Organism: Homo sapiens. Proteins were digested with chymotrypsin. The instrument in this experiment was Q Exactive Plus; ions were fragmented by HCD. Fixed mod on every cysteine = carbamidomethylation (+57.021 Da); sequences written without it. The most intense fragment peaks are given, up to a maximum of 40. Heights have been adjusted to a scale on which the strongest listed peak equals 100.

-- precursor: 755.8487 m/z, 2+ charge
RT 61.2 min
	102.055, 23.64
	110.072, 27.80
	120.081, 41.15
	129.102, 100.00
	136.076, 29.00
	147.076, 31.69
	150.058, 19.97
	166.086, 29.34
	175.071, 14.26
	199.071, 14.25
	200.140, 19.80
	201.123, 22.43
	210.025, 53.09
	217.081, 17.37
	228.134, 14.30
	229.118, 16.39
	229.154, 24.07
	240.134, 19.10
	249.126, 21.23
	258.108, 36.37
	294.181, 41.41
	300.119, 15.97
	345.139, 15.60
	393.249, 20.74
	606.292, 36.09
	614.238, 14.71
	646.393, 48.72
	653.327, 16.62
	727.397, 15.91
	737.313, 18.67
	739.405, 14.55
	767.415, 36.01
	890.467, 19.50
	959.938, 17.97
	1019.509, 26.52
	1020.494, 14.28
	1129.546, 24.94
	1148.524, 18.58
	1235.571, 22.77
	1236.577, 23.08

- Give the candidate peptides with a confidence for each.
  SSTSEEDEPGVVKF (0.99)

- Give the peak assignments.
  - 166.086: y1
- 294.181: y2
- 393.249: y3
- 646.393: y6
- 890.467: y8
- 1019.509: y9
- 1235.571: y11
- 175.071: b2
- 258.108: b3-18
- 345.139: b4-18
- 147.076: a2
- 102.055: E immonium
- 120.081: F immonium
- 1236.577: y11+i

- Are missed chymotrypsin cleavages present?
  Zero.